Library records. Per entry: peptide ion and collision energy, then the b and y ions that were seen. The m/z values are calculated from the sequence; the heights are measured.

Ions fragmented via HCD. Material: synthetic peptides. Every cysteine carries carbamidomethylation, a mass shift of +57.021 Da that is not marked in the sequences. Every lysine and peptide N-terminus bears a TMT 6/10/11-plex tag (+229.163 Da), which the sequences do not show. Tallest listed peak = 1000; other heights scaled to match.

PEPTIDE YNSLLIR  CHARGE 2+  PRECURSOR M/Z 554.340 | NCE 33
175.119 1000 y1
288.203 50 y2
393.234 120 b1
401.287 30 y3
507.276 100 b2
514.371 30 y4
594.308 280 b3
601.403 40 y5
707.393 600 b4
715.446 190 y6
820.477 940 b5
933.561 310 b6

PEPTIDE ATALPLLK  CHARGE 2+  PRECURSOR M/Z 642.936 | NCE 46
301.207 400 b1
376.276 440 y1
402.255 730 b2
473.292 1000 b3
489.360 290 y2
586.376 430 b4
602.444 80 y3
683.429 40 b5
699.497 370 y4
796.513 40 b6
812.581 30 y5
883.618 10 y6

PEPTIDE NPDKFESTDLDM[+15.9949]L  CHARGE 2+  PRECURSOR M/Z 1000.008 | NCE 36
279.137 50 y2
344.213 510 b1
394.164 20 y3
441.266 40 b2
556.293 350 b3
595.335 240 b6 2+
638.851 90 b7 2+
689.374 80 b8 2+
746.888 1000 b9 2+
803.430 150 b10 2+
860.943 790 b11 2+
913.551 40 b4
934.461 30 b12 2+
1060.619 20 b5
1189.662 40 b6
1276.694 10 b7
1492.768 40 b9

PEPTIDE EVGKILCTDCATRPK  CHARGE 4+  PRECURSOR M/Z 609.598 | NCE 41
237.168 80 y2 2+
359.213 380 b1
365.742 20 y4 2+
376.276 230 y1
401.261 60 y5 2+
436.784 310 b4 2+
458.281 140 b2
473.328 1000 y2
481.276 790 y6 2+
493.326 370 b5 2+
515.303 70 b3
538.790 40 y7 2+
549.868 330 b6 2+
589.313 40 y8 2+
629.430 20 y3
629.883 130 b7 2+
641.030 20 y12 3+
655.022 40 b13 3+
660.037 70 y13 3+
669.329 90 y9 2+
680.407 40 b8 2+
693.060 80 y14 3+
725.871 110 y10 2+
737.921 450 b9 2+
782.413 60 y11 2+
801.514 50 y5
817.936 70 b10 2+
853.455 40 b11 2+
872.561 30 b4
903.978 40 b12 2+
961.545 160 y6
989.553 10 y13 2+
1076.572 40 y7
1177.620 50 y8
1337.650 80 y9
1450.734 80 y10
1563.818 30 y11

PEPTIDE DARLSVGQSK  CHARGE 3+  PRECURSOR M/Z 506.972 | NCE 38
286.671 160 b3 2+
343.213 20 b4 2+
345.197 360 b1
376.276 230 y1
386.729 90 b5 2+
416.234 40 b2
436.264 40 b6 2+
463.308 430 y2
464.774 60 b7 2+
528.804 80 b8 2+
572.320 60 b9 2+
587.859 1000 y9 2+
591.366 110 y3
648.388 470 y4
747.456 70 y5
834.488 60 y6
947.572 50 y7

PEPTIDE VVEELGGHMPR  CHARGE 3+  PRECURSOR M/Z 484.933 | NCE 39
175.119 230 y1
270.639 360 y4 2+
272.172 470 y2
299.150 140 y5 2+
327.661 260 y6 2+
329.239 480 b1
384.203 90 y7 2+
403.212 510 y3
428.307 620 b2
525.793 30 b8 2+
540.271 170 y4
557.350 970 b3
597.293 210 y5
654.314 1000 y6
686.392 990 b4
767.398 150 y7
799.476 90 b5
856.498 90 b6
896.441 50 y8
913.519 150 b7
1025.483 20 y9
1124.552 20 y10

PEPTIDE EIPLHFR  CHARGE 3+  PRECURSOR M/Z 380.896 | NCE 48
175.119 230 y1
230.127 30 y3 2+
322.187 150 y2
359.213 1000 b1
459.246 60 y3
472.297 160 b2
572.330 10 y4

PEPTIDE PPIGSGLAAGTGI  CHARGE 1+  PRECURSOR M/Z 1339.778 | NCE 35
327.223 220 b1
424.276 130 b2
537.360 560 b3
594.381 580 b4
681.413 420 b5
738.435 790 b6
851.519 1000 b7
922.556 920 b8
993.593 430 b9
1050.615 250 b10
1151.662 90 b11

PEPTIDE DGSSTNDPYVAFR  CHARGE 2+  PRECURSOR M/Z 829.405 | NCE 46
175.119 1000 y1
322.187 120 y2
345.197 510 b1
393.224 150 y3
402.219 260 b2
489.251 310 b3
492.293 100 y4
576.283 290 b4
677.330 160 b5
752.409 580 y6
791.373 150 b6
906.400 480 b7

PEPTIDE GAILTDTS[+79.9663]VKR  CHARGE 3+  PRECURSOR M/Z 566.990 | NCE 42
175.119 650 y1
266.692 120 y2 2+
287.192 200 b1
316.226 140 y3 2+
358.229 700 b2
471.313 1000 b3
532.377 20 y2
584.397 460 b4
685.445 120 b5
800.472 590 b6

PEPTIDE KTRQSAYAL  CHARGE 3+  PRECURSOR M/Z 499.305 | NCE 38
132.102 600 y1
203.139 320 y2
294.218 20 b1 2+
422.792 80 b3 2+
486.821 20 b4 2+
530.337 170 b5 2+
565.856 930 b6 2+
647.388 1000 b7 2+
682.906 310 b8 2+
1130.705 20 b6